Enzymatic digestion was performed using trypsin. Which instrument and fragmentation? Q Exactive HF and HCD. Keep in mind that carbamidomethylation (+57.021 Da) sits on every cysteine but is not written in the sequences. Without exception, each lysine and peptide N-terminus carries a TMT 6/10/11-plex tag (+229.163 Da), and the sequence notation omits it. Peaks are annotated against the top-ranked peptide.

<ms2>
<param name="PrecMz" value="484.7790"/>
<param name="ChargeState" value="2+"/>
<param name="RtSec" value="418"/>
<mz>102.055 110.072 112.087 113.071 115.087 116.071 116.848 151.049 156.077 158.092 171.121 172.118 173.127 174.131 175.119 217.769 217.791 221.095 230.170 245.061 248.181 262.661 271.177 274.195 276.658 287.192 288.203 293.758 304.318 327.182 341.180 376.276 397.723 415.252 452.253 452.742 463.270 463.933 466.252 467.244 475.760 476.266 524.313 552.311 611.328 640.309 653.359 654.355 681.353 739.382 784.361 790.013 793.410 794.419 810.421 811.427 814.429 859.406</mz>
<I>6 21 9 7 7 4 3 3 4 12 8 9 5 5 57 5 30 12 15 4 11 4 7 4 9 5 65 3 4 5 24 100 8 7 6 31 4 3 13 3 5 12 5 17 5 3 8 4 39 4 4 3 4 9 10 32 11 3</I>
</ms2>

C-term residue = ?
That is arginine (R).

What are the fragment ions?
102.06 = imm. E, 110.07 = imm. H, 112.09 = imm. R-NH3, 158.09 = y1-NH3, 175.12 = y1, 230.17 = intact tag, 271.18 = y2-NH3, 276.66 = b4 2+, 287.19 = b1, 288.20 = y2, 341.18 = b5 2+, 397.72 = b6 2+, 415.25 = b3, 476.27 = p-NH3 2+, 524.31 = a4, 552.31 = b4, 611.33 = y5, 653.36 = a5, 681.35 = b5

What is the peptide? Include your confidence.
GAGHEIR
P(correct): 0.98